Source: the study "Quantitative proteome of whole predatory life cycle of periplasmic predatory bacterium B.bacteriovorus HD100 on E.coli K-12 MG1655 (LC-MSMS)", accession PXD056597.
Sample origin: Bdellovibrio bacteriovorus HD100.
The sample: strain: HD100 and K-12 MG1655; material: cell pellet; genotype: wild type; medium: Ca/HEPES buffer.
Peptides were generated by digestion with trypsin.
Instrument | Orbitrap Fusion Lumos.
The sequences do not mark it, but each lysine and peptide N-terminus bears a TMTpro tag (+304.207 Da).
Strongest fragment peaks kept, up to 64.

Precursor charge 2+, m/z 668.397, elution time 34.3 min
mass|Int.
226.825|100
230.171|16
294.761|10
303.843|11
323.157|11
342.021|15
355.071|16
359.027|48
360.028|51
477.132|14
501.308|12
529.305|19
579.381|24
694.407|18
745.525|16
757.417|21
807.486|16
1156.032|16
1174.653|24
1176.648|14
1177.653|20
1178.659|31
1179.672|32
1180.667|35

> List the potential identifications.
  SHLDGAK - fairly confident

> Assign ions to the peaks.
501.308 = a2, 529.305 = b2, 579.381 = y3, 694.407 = y4, 757.417 = b4, 807.486 = y5

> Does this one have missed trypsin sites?
No missed cleavages.

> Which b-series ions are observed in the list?
b2 and b4.